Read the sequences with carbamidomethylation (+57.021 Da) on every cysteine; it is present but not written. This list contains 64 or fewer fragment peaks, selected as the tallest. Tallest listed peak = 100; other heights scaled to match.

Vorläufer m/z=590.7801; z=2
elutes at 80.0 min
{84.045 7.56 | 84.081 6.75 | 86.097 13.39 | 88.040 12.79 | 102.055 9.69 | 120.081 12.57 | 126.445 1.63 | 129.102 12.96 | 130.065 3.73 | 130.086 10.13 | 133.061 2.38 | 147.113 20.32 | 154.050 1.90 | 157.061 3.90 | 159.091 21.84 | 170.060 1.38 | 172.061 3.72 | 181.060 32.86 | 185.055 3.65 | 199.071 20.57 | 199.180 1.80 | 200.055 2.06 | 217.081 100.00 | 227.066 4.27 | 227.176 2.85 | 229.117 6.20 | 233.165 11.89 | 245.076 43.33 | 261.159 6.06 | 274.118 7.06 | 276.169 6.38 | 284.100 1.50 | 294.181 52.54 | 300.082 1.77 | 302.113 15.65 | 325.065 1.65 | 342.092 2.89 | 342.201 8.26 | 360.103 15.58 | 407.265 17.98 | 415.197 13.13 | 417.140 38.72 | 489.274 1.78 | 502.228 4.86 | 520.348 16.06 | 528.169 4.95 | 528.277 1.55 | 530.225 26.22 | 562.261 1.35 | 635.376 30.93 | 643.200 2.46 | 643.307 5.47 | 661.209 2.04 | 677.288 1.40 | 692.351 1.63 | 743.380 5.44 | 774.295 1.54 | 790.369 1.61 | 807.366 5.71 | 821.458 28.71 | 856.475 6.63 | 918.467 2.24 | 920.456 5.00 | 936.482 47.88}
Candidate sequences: {"DEDWDLIFK": "99%"}
Theoretical neutral mass: 1179.5448 Da | Precursor mass error: +0.7 ppm | Share of listed intensity explained: 84% | Measured neutral mass: 1179.546 Da | Order taken from the database: D1-E2
Fragment matches:
- y1, 147.113
- y2, 294.181
- y3, 407.265
- y4, 520.348
- y5, 635.376
- y6, 821.458
- y7, 936.482
- b2, 245.076
- b3, 360.103
- b5, 661.209
- b6, 774.295
- y1-H2O, 129.102
- y1-NH3, 130.086
- y2-H2O, 276.169
- y7-H2O, 918.467
- b2-H2O, 227.066
- b3-H2O, 342.092
- b4-H2O, 528.169
- b5-H2O, 643.200
- a1, 88.040
- a2, 217.081
- internal LI-CO, 199.180
- internal LI, 227.176
- internal DL, 229.117
- internal IF-CO, 233.165
- internal IF, 261.159
- internal DW-CO, 274.118
- internal DW, 302.113
- internal DLI, 342.201
- internal WDL, 415.197
- internal DWD, 417.140
- internal DLIF, 489.274
- internal DWDL, 530.225
- imm(E-H2O), 84.045
- imm(K-NH3), 84.081
- imm(L/I), 86.097
- imm(E), 102.055
- imm(F), 120.081
- imm(W), 159.091

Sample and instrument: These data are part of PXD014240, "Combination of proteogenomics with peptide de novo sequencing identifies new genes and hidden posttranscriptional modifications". Material from Sordaria macrospora was analysed. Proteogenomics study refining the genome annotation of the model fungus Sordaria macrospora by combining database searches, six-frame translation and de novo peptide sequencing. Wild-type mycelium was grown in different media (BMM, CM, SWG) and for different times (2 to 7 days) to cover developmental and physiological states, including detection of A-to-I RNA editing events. Sample conditions: strain: R19027 (wild type); genotype: wild type; genome: PRJNA391581; material: mycelium; time: 7 days; medium: BMM liquid medium; method: trypsin digestion, pH 8. The digesting enzyme was trypsin.